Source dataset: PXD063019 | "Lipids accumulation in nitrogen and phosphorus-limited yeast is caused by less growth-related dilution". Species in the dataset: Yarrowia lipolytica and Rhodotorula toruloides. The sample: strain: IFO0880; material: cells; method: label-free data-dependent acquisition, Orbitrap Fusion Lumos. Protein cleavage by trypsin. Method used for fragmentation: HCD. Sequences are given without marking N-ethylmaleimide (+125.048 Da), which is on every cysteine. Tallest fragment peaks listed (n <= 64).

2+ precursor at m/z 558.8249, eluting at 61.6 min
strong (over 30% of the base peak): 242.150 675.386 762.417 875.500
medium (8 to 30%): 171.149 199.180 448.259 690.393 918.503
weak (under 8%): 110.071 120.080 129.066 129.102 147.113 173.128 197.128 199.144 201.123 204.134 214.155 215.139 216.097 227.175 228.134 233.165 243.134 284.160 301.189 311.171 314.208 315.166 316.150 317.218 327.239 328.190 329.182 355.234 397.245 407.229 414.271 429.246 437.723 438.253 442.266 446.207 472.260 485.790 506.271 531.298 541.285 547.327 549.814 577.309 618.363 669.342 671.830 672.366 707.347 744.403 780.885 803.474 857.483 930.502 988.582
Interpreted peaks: 147.11 -> y1 +K; 204.13 -> y2 +G; 317.22 -> y3 +L; 448.26 -> y4 +M; 547.33 -> y5 +V; 618.36 -> y6 +A; 675.39 -> y7 +G; 762.42 -> y8 +S; 875.50 -> y9 +I; 438.25 -> y9(2+); 988.58 -> y10 +I; 129.07 -> b2 +GA; 242.15 -> b3 +I; 355.23 -> b4 +I; 442.27 -> b5 +S; 129.10 -> y1-H2O; 744.40 -> y8-H2O; 857.48 -> y9-H2O; 429.25 -> y9-H2O(2+); 485.79 -> y10-H2O(2+); 214.16 -> a3; 327.24 -> a4; 414.27 -> a5; 549.81 -> parent-H2O(2+); 173.13 -> int. IS-CO; 199.18 -> int. II-CO; 201.12 -> int. IS; 216.10 -> int. SGA; 227.18 -> int. II; 228.13 -> int. GAV; 314.21 -> int. IIS; 315.17 -> int. SGAV; 329.18 -> int. ISGA
Sequence: GAIISGAVMLGK
Chance of being right: 99%
Explained intensity: 74%
Bonds covered: 10 of 11
Source protein: Pantoate--beta-alanine ligase (FGENESH: predicted gene_13.33, A0A0K3CNT1)
Residues: 308-319
Measured neutral mass: 1115.635 Da